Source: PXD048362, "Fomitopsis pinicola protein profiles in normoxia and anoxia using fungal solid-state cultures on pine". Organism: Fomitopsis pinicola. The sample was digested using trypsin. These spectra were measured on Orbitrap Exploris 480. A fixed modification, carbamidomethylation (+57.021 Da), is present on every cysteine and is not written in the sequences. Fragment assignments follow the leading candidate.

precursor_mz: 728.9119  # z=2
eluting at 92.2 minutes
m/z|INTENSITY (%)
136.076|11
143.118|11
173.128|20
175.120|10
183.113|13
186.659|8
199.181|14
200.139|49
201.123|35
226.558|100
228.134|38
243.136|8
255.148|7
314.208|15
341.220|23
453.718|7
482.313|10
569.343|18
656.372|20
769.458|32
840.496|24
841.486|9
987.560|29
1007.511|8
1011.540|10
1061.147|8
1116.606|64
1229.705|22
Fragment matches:
173.128: LS-CO internal
175.120: y1
183.113: LS-H2O internal
200.139: a2
201.123: LS internal
228.134: b2
243.136: IE internal
255.148: y2-NH3
341.220: b3
482.313: y4
569.343: y5
656.372: y6
769.458: y7
840.496: y8
987.560: y9
1116.606: y10
1229.705: y11
Hits:
- NLIEFALSSPLPR | near certain
Molecular formula: C67H109N17O19 | Theoretical neutral mass: 1455.8086 Da | Mass error: +0.5 ppm | Intensity explained: 68% | Backbone bonds with an ion: 9 of 12 | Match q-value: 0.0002 | Measured neutral mass: 1455.809 Da | Residues whose order the peaks leave open: N1-L2, P10-P12